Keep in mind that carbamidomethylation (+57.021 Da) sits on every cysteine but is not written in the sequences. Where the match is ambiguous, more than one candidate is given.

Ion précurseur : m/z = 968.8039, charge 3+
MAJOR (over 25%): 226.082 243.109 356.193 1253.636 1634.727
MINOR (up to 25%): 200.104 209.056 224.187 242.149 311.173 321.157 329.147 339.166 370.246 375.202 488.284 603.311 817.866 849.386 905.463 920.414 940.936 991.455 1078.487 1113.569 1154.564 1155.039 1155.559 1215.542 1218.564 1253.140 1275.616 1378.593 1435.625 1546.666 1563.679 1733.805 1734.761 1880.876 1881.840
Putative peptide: NQLLGAAQEVFVAQGYHSAAMDDIAER
Conf.: 99%
Modified residues: none; Monoisotopic mass: 2903.3872 Da; Intensity explained: 82%; Bonds covered: 17 of 26; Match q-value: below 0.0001; Organism: Streptomyces peucetius; Precursor neutral mass: 2903.390 Da; Residues whose order the peaks leave open: N1-Q2, G5-V10, M21-D22, A25-R27
Peaks accounted for:
- 200.10: int. AQ
- 226.08: b2-NH3
- 242.15: int. QL
- 243.11: b2
- 329.15: int. AQE
- 339.17: b3-NH3
- 356.19: b3
- 375.20: y3
- 488.28: y4
- 603.31: y5
- 817.87: y15^2
- 849.39: y7
- 905.46: b17-NH3^2
- 920.41: y8
- 940.94: y17^2
- 991.46: y9
- 1078.49: y10
- 1215.54: y11
- 1218.56: y23^2
- 1253.64: b12-NH3
- 1378.59: y12
- 1435.63: y13
- 1546.67: y14-NH3
- 1563.68: y14
- 1634.73: y15
- 1733.81: y16
- 1880.88: y17

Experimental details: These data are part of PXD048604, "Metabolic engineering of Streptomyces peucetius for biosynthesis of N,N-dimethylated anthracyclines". Species: Streptomyces peucetius subsp. caesius. Peptides were generated by digestion with trypsin. Peptides were fragmented with HCD and the spectra were recorded on Q Exactive HF.